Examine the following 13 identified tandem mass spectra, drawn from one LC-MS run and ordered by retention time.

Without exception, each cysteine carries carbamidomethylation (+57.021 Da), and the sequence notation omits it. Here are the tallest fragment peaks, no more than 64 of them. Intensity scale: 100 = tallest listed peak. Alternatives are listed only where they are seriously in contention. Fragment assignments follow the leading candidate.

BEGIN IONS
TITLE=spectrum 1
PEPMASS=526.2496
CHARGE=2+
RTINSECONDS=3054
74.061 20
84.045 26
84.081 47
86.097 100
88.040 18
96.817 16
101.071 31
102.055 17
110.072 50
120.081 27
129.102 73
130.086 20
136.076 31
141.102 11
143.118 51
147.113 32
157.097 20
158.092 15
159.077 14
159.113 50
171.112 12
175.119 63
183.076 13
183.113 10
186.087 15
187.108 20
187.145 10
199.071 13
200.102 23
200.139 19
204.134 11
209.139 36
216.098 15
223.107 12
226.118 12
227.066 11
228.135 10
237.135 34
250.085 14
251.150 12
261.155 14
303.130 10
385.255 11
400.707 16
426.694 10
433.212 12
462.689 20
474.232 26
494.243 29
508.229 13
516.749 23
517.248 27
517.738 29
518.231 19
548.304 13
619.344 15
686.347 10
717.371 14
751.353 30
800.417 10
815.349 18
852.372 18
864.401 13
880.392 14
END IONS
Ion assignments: y1 = 147.113, y2 = 261.155, y5 = 548.304, y6 = 619.344, y1-H2O = 129.102, y1-NH3 = 130.086, b2-H2O = 227.066, a1 = 102.055, parent-H2O^2 = 517.248, parent-NH3^2 = 517.738, T immonium = 74.061, K-NH3 immonium = 84.081, L/I immonium = 86.097, D immonium = 88.040
Best match: (+42.01)-SDSTASSINK [0.90]
Backbone bonds with an ion: 4 of 9

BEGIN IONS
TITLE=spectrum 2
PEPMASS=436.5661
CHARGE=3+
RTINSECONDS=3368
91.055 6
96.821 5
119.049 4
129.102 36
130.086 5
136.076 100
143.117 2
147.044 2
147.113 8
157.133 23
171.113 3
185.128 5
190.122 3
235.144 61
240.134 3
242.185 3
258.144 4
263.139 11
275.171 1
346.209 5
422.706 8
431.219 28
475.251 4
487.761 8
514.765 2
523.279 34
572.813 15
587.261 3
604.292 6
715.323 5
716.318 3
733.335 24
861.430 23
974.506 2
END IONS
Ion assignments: y1 = 147.113, y2 = 275.171, y3 = 346.209, y4 = 475.251, y5 = 604.292, y6 = 733.335, y7 = 861.430, y7^2 = 431.219, y8 = 974.506, y8^2 = 487.761, y9^2 = 523.279, y10^2 = 572.813, b2 = 263.139, y1-H2O = 129.102, y1-NH3 = 130.086, y2-NH3 = 258.144, y5-NH3 = 587.261, y6-H2O = 715.323, y7-NH3^2 = 422.706, y9-NH3^2 = 514.765, a2 = 235.144, internal-VA-CO = 143.117, internal-AI-CO = 157.133, internal-VA = 171.113, internal-AI = 185.128, internal-IK = 242.185, Y immonium = 136.076
Best match: YVAIKEEEAQK [0.99]
Backbone bonds with an ion: 10 of 10

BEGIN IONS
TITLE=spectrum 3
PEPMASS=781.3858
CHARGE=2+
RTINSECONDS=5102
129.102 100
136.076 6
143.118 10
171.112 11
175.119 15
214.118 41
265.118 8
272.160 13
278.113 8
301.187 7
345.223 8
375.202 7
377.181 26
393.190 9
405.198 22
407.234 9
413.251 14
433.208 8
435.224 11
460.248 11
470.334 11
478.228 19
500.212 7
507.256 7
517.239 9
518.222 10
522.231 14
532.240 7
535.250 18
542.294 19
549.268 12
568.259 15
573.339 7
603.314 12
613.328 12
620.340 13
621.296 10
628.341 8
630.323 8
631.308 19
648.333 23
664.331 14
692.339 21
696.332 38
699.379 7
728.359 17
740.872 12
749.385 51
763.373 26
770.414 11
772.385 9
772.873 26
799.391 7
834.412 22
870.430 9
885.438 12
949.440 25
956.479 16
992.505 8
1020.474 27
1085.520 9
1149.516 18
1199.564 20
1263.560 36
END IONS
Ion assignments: y1 = 175.119, y3 = 393.190, y4 = 522.231, y5 = 621.296, y6 = 692.339, y7 = 763.373, y8 = 834.412, y9 = 949.440, y10 = 1020.474, y11 = 1149.516, y12 = 1263.560, y13^2 = 696.332, b2 = 171.112, b4 = 413.251, b5 = 542.294, b6 = 613.328, b7 = 728.359, b8 = 799.391, b9 = 870.430, y6-CH4SO = 628.341, y7-CH4SO = 699.379, y8-CH4SO = 770.414, y9-CH4SO = 885.438, y10-CH4SO = 956.479, y11-CH4SO = 1085.520, y12-CH4SO = 1199.564, y13-CH4SO^2 = 664.331, a2 = 143.118, parent-CH4SO^2 = 749.385, parent-H2O^2 = 772.385, parent-NH3^2 = 772.873, internal-AAA = 214.118
Best match: GLKNEADAAAVEAM(+15.99)R [0.99]
Backbone bonds with an ion: 12 of 14

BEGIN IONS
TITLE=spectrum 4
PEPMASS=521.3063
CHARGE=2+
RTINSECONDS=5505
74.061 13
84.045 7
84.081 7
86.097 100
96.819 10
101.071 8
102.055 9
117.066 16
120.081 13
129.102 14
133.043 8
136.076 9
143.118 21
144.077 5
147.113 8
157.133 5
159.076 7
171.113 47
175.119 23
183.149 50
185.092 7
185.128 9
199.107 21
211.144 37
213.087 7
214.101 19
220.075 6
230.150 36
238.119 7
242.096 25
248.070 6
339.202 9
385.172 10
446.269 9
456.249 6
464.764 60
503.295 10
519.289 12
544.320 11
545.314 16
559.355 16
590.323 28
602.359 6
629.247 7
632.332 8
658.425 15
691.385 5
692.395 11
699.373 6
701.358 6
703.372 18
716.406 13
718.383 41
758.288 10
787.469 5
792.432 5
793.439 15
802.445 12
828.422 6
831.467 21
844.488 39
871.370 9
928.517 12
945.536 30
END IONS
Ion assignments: y1 = 175.119, y5 = 519.289, y6 = 590.323, y7 = 718.383, y8 = 831.467, y9 = 928.517, y9^2 = 464.764, b2 = 211.144, y7-NH3 = 701.358, y9-NH3^2 = 456.249, a2 = 183.149, internal-PIQ = 339.202, Q-NH3 immonium = 84.045, L/I immonium = 86.097, Q immonium = 101.071
Best match: IPIQASIGSR [0.99]
Backbone bonds with an ion: 6 of 9

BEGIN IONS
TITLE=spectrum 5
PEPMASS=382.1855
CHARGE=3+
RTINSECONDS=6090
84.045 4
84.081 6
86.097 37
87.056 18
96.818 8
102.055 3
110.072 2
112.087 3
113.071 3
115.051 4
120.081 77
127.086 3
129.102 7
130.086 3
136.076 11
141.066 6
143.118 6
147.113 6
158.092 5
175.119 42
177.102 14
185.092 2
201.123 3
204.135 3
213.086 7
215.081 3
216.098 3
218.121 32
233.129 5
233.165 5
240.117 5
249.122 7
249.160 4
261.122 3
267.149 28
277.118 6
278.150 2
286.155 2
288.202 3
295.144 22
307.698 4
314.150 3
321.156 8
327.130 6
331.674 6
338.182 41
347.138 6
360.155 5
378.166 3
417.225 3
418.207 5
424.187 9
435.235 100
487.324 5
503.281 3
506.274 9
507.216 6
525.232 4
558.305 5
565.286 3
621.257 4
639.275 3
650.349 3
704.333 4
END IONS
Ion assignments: y1 = 175.119, y2 = 338.182, y3 = 435.235, y3^2 = 218.121, y4 = 506.274, b2 = 295.144, b3 = 424.187, b4 = 525.232, b5 = 639.275, y1-NH3 = 158.092, y2-NH3 = 321.156, y3-H2O = 417.225, y3-NH3 = 418.207, y6-NH3 = 704.333, a2 = 267.149, internal-TN = 216.098, internal-PY-CO = 233.129, internal-FE-CO = 249.122, internal-PY = 261.122, internal-FE = 277.118, internal-FET-H2O = 360.155, internal-FET = 378.166, E-H2O immonium = 84.045, N immonium = 87.056, E immonium = 102.055, R-NH3 immonium = 112.087, F immonium = 120.081, Y immonium = 136.076
Best match: FFETNAPYR [0.99]
Backbone bonds with an ion: 7 of 8

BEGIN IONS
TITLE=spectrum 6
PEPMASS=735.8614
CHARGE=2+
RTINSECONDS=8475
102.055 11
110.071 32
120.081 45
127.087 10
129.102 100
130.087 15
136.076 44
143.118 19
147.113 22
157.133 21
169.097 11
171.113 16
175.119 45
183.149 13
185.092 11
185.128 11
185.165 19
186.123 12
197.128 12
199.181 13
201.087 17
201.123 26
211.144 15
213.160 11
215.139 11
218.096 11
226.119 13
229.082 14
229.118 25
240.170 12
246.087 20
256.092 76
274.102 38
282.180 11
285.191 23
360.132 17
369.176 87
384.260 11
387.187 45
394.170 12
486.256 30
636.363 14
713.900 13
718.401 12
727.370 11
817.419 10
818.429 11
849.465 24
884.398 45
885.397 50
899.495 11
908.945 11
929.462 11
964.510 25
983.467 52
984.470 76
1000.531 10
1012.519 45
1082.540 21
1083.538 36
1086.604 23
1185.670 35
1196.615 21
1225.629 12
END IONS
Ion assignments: y1 = 175.119, y8 = 849.465, y9 = 1012.519, y11 = 1225.629, b2 = 246.087, b3 = 360.132, a2 = 218.096, F immonium = 120.081, Y immonium = 136.076
Best match: NMNVYGGVVFSQR [0.90]
Backbone bonds with an ion: 5 of 12

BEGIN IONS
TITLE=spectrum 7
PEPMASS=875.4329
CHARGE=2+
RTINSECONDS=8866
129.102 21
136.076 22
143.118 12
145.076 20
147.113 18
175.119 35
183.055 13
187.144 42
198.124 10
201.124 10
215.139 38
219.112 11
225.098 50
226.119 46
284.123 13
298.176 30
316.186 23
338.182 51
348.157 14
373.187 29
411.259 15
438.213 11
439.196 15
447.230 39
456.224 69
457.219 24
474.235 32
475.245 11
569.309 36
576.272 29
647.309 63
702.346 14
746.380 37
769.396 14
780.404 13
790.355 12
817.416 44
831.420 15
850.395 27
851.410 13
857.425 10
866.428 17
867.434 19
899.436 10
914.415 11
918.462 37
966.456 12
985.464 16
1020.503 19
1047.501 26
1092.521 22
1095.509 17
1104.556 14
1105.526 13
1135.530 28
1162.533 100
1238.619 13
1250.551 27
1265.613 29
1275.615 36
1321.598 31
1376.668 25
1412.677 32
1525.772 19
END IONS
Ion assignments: y1 = 175.119, y6 = 780.404, y8 = 966.456, y9 = 1095.509, y11 = 1265.613, y12 = 1412.677, y13 = 1525.772, b2 = 225.098, b3 = 338.182, parent-H2O^2 = 866.428, Y immonium = 136.076
Best match: SHLFGLEADSNYLQR [0.99]
Backbone bonds with an ion: 7 of 14

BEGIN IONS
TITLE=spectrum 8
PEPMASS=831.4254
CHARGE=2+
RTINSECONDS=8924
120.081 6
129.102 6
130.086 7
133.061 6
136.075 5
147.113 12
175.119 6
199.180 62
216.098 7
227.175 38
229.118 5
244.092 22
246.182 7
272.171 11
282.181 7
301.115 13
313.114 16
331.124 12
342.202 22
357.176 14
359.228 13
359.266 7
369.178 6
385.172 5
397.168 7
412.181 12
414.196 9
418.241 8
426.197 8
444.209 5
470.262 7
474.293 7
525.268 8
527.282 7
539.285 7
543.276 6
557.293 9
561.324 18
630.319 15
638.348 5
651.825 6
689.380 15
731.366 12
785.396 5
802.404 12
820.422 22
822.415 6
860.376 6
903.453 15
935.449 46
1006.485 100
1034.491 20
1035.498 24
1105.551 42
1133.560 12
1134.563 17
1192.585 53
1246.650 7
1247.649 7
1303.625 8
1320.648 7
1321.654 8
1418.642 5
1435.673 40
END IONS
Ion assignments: y1 = 147.113, y2 = 246.182, y3 = 359.266, y4 = 474.293, y5 = 561.324, y6 = 689.380, y7 = 820.422, y8 = 935.449, y9 = 1006.485, y10 = 1105.551, y11 = 1192.585, y12 = 1320.648, y13 = 1435.673, b2 = 227.175, b3 = 342.202, b4 = 470.262, b5 = 557.293, y1-H2O = 129.102, y1-NH3 = 130.086, y7-H2O = 802.404, y12-NH3 = 1303.625, y12-H2O^2 = 651.825, y13-NH3 = 1418.642, b5-H2O = 539.285, b6-H2O = 638.348, a2 = 199.180, parent-H2O^2 = 822.415, internal-QS = 216.098, internal-LD = 229.118, internal-DQ = 244.092, internal-DQS-H2O = 313.114, internal-DQS = 331.124, internal-LDQ = 357.176, internal-LDQS = 444.209, y12 13C = 1321.654
Best match: ILDQSVADMQSDLVK [0.99]
Backbone bonds with an ion: 13 of 14

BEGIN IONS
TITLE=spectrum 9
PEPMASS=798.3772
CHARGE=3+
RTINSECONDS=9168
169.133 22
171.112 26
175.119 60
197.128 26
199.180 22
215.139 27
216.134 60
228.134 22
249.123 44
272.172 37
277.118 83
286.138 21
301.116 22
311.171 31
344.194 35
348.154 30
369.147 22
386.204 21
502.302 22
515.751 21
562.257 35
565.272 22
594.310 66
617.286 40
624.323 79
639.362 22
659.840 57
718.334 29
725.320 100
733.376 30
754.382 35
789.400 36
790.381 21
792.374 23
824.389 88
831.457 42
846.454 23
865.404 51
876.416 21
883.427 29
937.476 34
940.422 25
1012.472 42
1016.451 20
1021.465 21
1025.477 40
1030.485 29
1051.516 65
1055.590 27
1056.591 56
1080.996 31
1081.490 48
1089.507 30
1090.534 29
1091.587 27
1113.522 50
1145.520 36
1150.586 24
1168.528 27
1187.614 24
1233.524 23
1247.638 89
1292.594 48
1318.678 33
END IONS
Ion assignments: y4 = 502.302, y5 = 639.362, y6 = 754.382, y7 = 883.427, y8 = 1030.485, y8^2 = 515.751, y9 = 1145.520, y10 = 1292.594, y15^2 = 940.422, y17^2 = 1025.477, y18^2 = 1089.507, b2 = 216.134, b3 = 344.194, y3-NH3 = 386.204, y7-H2O = 865.404, y8-H2O = 1012.472, y17-H2O^2 = 1016.451, y18-NH3^2 = 1080.996, parent-H2O^3 = 792.374, y18-NH3^2 13C = 1081.490
Best match: SKQGLEELDTFDFEDHVQQK [0.99]
Backbone bonds with an ion: 10 of 19

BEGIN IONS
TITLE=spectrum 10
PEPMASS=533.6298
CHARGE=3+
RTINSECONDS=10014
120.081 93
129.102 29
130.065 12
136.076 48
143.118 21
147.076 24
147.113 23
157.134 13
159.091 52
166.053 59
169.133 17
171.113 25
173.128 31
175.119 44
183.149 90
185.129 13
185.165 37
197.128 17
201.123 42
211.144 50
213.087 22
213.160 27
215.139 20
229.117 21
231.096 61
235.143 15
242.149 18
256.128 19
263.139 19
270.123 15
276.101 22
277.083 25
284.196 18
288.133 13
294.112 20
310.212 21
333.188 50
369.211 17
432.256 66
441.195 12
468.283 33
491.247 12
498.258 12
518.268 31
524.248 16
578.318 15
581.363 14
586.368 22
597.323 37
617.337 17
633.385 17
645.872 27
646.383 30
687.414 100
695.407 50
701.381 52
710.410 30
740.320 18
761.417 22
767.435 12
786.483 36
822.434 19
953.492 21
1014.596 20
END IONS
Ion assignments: y1 = 175.119, y3 = 333.188, y4 = 432.256, y6 = 646.383, y7 = 761.417, b3 = 256.128, b4 = 369.211, b5 = 468.283, b6 = 581.363, b7 = 710.410, b8 = 767.435, b10 = 953.492
Best match: SPALVLEGADLTVSAR [0.99]
Backbone bonds with an ion: 11 of 15

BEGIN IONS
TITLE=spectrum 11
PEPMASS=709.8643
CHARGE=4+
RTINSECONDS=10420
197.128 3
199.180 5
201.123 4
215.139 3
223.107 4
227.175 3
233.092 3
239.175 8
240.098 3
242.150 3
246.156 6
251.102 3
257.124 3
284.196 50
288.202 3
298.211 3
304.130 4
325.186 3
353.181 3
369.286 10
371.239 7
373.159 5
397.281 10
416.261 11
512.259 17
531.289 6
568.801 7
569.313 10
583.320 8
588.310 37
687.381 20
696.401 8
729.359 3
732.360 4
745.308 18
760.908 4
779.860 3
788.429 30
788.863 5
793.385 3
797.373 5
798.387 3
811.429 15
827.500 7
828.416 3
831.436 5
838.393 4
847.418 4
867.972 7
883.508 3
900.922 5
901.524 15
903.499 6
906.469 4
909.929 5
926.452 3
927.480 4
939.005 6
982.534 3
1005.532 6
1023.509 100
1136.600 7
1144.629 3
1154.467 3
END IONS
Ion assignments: y2 = 246.156, y4 = 416.261, y5 = 531.289, y6 = 588.310, y7 = 687.381, y8 = 788.429, y12 = 1144.629, b2 = 257.124, b14^2 = 797.373, b2-NH3 = 240.098, b3-NH3 = 353.181, b14-NH3^2 = 788.863, b15-NH3^2 = 838.393, b17-H2O^2 = 909.929, internal-GIA = 242.150
Best match: QQIEDYDKSVSVSNVGSVLTVGDGIAR [0.90]
Backbone bonds with an ion: 9 of 26
Probable co-eluting peptide: VALLPDDLPDPVR, charge 2, m/z 710.40; its peaks: b3 = 284.196, y3 = 371.239, b4 = 397.281, y5 = 583.320, y6 = 696.401, y7 = 811.429, y8 = 926.452, y9 = 1023.509, y10 = 1136.600

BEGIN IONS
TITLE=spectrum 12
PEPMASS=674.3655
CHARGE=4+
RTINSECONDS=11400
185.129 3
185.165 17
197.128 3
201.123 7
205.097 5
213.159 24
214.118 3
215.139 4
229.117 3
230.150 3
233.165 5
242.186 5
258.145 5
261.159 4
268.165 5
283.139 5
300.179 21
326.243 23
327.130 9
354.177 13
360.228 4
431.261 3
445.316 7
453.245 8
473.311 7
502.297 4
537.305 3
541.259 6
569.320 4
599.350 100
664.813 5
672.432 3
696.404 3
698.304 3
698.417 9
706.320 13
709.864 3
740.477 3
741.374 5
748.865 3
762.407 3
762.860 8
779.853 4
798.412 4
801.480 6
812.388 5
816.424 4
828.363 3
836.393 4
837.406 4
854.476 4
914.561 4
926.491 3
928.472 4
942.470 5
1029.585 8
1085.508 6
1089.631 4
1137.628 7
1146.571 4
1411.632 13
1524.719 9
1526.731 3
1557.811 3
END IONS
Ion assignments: y4 = 431.261, y5 = 502.297, y6 = 599.350, y6^2 = 300.179, y7 = 698.417, y12 = 1137.628, y12^2 = 569.320, y15^2 = 762.407, y23^3 = 741.374, b2 = 213.159, b3 = 326.243, b4 = 473.311, b15 = 1557.811, b19^2 = 942.470, a2 = 185.165, a4 = 445.316, internal-VP = 197.128, internal-LS = 201.123, internal-DL = 229.117, internal-EK-CO = 230.150, internal-LF-CO = 233.165, internal-EK = 258.145, internal-LF = 261.159, internal-PGL = 268.165, internal-PAN = 283.139, internal-PGGD = 327.130, internal-PANA = 354.177, internal-VLF = 360.228, internal-PANAV = 453.245, internal-PGLSAD = 541.259
Best match: LVLFPGLSADSAEKEPGGDLVPANAVK [0.90]
Backbone bonds with an ion: 10 of 26

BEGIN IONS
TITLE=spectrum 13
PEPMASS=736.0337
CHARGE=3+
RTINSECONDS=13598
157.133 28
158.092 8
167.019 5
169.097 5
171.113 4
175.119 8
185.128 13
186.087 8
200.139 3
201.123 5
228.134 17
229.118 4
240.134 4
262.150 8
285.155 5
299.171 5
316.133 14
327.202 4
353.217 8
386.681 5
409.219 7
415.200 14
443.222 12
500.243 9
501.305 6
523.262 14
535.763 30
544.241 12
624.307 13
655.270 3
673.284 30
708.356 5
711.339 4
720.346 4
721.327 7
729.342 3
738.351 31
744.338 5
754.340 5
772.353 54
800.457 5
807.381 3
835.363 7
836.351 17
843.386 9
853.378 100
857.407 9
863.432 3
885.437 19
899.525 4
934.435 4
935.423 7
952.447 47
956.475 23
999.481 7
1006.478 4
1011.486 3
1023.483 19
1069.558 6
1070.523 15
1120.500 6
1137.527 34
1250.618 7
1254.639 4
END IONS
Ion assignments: y1 = 175.119, y2 = 262.150, y3 = 409.219, y4 = 523.262, y5 = 624.307, y6 = 738.351, y7 = 853.378, y8 = 952.447, y9 = 1023.483, y10 = 1137.527, y11 = 1250.618, y18^2 = 1011.486, b2 = 185.128, b4 = 353.217, b8 = 857.407, b9 = 956.475, b10 = 1069.558, b12 = 1254.639, y1-NH3 = 158.092, y6-H2O = 720.346, y6-NH3 = 721.327, y7-H2O = 835.363, y7-NH3 = 836.351, y8-H2O = 934.435, y8-NH3 = 935.423, y10-NH3 = 1120.500, a2 = 157.133, internal-PA = 169.097, internal-AV = 171.113, internal-NA = 186.087, internal-IN-CO = 200.139, internal-VE-CO = 201.123, internal-IN = 228.134, internal-VE = 229.118, internal-NAV = 285.155, internal-INA = 299.171, internal-PAM(+15.99) = 316.133, internal-VIN = 327.202, internal-PAM(+15.99)V = 415.200, internal-PAM(+15.99)VE = 544.241, internal-PAM(+15.99)VEE = 673.284
Best match: AIPAM(+15.99)VEEVINAVDNTNFSR [0.99]
Backbone bonds with an ion: 14 of 19

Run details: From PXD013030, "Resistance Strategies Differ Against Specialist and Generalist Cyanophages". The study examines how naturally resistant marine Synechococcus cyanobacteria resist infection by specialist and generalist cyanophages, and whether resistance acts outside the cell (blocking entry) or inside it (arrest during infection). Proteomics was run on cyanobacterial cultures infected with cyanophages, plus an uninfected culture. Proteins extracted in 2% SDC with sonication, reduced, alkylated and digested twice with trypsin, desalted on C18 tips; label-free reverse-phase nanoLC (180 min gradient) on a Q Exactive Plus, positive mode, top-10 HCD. Sample details: organism: Synechococcus; treatment: cyanophage infection. The protease here was trypsin. Note that fragmentation was by HCD.